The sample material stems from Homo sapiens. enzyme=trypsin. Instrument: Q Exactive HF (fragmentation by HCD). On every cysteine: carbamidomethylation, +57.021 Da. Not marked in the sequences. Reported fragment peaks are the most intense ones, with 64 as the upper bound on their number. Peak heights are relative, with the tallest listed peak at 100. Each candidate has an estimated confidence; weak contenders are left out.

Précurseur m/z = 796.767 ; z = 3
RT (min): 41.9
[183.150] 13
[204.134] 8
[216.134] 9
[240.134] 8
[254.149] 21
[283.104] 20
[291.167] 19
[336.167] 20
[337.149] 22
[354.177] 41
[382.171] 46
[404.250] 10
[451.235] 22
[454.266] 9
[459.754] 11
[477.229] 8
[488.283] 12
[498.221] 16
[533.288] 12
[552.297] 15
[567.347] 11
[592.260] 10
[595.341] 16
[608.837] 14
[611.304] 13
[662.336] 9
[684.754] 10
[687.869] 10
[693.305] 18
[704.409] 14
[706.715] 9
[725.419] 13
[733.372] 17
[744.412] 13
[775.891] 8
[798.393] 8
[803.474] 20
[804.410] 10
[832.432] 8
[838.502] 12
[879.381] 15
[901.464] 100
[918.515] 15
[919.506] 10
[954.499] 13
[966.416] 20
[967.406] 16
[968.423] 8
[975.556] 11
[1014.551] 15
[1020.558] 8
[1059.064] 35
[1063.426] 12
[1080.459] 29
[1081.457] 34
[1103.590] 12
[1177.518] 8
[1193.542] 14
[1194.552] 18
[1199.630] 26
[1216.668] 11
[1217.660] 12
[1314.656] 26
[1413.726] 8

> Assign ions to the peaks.
204.13 (y2 +GK), 291.17 (y3 +S), 404.25 (y4 +I), 533.29 (y5 +E), 662.34 (y6 +E), 733.37 (y7 +A), 804.41 (y8 +A), 901.46 (y9 +P), 451.24 (y9^2+), 1014.55 (y10 +L), 1199.63 (y12 +GQ), 1314.66 (y13 +N[Deamidated]), 1413.73 (y14 +V), 775.89 (y15^2+ +H), 832.43 (y16^2+ +I), 1059.06 (y20^2+), 725.42 (b7), 838.50 (b8 +I), 975.56 (b9 +H), 488.28 (b9^2+), 687.87 (b13^2+), 744.41 (b14^2+ +L), 254.15 (b3-H2O), 240.13 (int(PAA)), 454.27 (int(PLKD)), 498.22 (int(PAAEE)), 567.35 (int(PLKDI)), 611.30 (int(PAAEEI)), 704.41 (int(PLKDIH))

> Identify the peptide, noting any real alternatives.
ASIPLKDIHVN[Deamidated]GQLPAAEEISGK
Probability: 99%

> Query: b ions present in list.
b7, b8, b9, b13 and b14.

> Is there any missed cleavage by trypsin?
1, C-terminal to K6.

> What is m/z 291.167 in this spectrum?
The ion y3 accounts for m/z 291.167: the last 3 residues (SGK), charge 1+.

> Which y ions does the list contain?
y2, y3, y4, y5, y6, y7, y8, y9, y10, y12, y13, y14, y15, y16 and y20.